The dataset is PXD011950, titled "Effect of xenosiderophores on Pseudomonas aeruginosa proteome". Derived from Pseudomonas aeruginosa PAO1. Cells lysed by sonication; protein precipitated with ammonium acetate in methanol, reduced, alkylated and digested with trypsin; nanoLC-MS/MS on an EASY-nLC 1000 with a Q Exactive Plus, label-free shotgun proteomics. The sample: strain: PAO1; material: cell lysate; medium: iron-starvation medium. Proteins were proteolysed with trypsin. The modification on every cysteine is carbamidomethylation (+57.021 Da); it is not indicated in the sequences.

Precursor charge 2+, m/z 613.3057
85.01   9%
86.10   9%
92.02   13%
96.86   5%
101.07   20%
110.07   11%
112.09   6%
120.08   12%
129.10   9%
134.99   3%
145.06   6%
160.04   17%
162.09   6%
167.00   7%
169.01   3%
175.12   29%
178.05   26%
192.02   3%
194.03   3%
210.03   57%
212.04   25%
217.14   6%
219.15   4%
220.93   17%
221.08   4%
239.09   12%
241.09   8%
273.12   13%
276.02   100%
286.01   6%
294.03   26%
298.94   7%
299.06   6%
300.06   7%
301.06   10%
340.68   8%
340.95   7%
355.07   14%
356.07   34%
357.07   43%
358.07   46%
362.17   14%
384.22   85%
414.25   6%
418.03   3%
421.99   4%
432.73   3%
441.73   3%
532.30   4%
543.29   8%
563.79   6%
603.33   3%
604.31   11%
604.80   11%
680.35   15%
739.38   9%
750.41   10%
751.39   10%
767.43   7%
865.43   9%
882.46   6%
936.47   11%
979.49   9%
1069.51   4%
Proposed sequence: SGQADFAAFRR
Estimated confidence: 99%
Modified residues: none | Calculated mass: 1224.6000 Da | Error: -2.5 ppm | Share of listed intensity explained: 28% | Backbone bonds with an ion: 5 of 10 | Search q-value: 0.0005 | Source protein: Periplasmic chaperone PpiD (ppiD, Q9I2T8)
Annotated peaks:
85.01   9% <unassigned>
86.10   9% <unassigned>
92.02   13% <unassigned>
96.86   5% <unassigned>
101.07   20% <Imm-Q>
110.07   11% <unassigned>
112.09   6% <Imm-R-NH3>
120.08   12% <Imm-F>
129.10   9% <unassigned>
134.99   3% <unassigned>
145.06   6% <b2>
160.04   17% <unassigned>
162.09   6% <unassigned>
167.00   7% <unassigned>
169.01   3% <unassigned>
175.12   29% <y1>
178.05   26% <unassigned>
192.02   3% <unassigned>
194.03   3% <unassigned>
210.03   57% <unassigned>
212.04   25% <unassigned>
217.14   6% <unassigned>
219.15   4% <unassigned>
220.93   17% <unassigned>
221.08   4% <unassigned>
239.09   12% <unassigned>
241.09   8% <unassigned>
273.12   13% <b3>
276.02   100% <unassigned>
286.01   6% <unassigned>
294.03   26% <unassigned>
298.94   7% <unassigned>
299.06   6% <unassigned>
300.06   7% <unassigned>
301.06   10% <unassigned>
340.68   8% <unassigned>
340.95   7% <unassigned>
355.07   14% <unassigned>
356.07   34% <unassigned>
357.07   43% <unassigned>
358.07   46% <unassigned>
362.17   14% <unassigned>
384.22   85% <y6++>
414.25   6% <unassigned>
418.03   3% <unassigned>
421.99   4% <unassigned>
432.73   3% <y7-H2O++>
441.73   3% <y7++>
532.30   4% <y4-NH3>
543.29   8% <unassigned>
563.79   6% <unassigned>
603.33   3% <y5-NH3>
604.31   11% <p-H2O++>
604.80   11% <p-NH3++>
680.35   15% <unassigned>
739.38   9% <unassigned>
750.41   10% <y6-NH3>
751.39   10% <unassigned>
767.43   7% <y6>
865.43   9% <y7-NH3>
882.46   6% <y7>
936.47   11% <y8-NH3>
979.49   9% <unassigned>
1069.51   4% <unassigned>